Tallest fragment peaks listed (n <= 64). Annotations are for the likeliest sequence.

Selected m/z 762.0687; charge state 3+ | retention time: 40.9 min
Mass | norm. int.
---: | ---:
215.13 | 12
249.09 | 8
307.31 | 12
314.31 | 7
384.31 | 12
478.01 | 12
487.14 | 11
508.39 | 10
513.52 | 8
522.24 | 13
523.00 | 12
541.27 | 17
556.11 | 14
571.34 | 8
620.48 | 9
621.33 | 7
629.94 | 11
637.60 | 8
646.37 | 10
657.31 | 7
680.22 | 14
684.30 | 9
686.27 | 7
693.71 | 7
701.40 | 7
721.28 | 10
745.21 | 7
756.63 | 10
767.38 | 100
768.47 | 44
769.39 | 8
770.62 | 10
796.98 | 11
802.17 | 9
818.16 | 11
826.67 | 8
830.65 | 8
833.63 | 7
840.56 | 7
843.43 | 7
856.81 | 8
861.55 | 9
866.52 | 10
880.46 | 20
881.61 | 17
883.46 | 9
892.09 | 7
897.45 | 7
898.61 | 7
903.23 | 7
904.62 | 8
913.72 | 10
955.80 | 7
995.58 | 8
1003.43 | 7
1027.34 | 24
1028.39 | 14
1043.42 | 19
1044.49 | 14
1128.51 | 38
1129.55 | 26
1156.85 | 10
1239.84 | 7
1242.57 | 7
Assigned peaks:
mz,ion
215.13,b2+
384.31,y6++
513.52,b10-H2O++
522.24,b10++
541.27,y4+
571.34,b5+
620.48,b12-H2O++
657.31,y11++
684.30,b6+
767.38,y6+
768.47,y6+ 13C
840.56,b8-H2O+
880.46,y7+
1128.51,y9+
1129.55,y9+ 13C
Best match: LTKLDLSSNAITFLPESFC[Carbamidomethyl]K
Certainty: 99%
Chemical formula: C103H166N24O32S
Calculated mass: 2283.1821 Da
Mass error: +1.0 ppm
Backbone bonds with an ion: 9 of 19
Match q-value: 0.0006
Source protein: Disease resistance R13L4/SHOC-2-like LRR domain-containing protein (CELE_F56A8.3, Q95ZS5)
Residues: 40-59
Observed mass: 2283.184 Da
Order not fixed by the main ion series: L1-T2, K3-D5, S7-N9, T12-F13, P15-E16, S17-K20

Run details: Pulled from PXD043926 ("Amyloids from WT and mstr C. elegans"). Taxon: Caenorhabditis elegans. Recorded for this sample: strain: N2; genotype: wild type; material: whole worms; time: young adult; extract: amyloid enrichment (water-recovered, NaCl-precipitated insoluble fraction). The peptides result from digestion with trypsin. Run on Orbitrap Fusion Lumos, fragmented with HCD. Fragment tolerance: 0.5 m/z.